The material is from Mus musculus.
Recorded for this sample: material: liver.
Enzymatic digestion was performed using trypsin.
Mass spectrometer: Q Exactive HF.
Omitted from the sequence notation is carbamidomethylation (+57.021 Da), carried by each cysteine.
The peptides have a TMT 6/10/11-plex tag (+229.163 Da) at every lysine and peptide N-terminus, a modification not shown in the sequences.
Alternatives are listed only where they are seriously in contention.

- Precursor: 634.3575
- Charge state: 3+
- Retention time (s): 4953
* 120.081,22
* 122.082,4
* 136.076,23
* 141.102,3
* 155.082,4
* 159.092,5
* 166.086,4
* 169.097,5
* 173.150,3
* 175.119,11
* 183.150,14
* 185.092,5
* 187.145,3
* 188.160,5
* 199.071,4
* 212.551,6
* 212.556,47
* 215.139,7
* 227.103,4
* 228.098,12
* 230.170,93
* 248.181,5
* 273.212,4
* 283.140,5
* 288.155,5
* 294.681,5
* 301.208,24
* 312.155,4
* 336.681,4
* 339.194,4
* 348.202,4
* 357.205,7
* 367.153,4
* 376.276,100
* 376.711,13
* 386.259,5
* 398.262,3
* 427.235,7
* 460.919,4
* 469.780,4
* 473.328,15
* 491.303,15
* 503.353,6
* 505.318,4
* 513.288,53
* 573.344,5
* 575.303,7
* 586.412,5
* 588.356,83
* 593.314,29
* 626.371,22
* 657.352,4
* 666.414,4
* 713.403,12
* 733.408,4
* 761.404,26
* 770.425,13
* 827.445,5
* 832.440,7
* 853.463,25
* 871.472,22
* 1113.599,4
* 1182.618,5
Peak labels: 376.276 y1 +K, 491.303 y2 +D, 588.356 y3 +P, 294.681 y3(2+), 301.208 b1 +A, 398.262 b2 +P, 513.288 b3 +D, 626.371 b4 +L, 713.403 b5 +S, 770.425 b6 +G, 871.472 b7 +T, 1113.599 b9 +LE, 853.463 b7-H2O, 1182.618 b10-H2O, 273.212 a1, 187.145 internal TL-CO, 215.139 internal TL, 230.170 intact tag
Peptide call: APDLSGTLESIPDK
How sure: near certain
Modifications: only the fixed ones
Calculated monoisotopic mass: 1900.0559 Da
Explained intensity: 57%
Cleavages seen: 11 of 13
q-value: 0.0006
Species: Mus musculus
Observed mass: 1900.051 Da
Specificity: one end was not made by the enzyme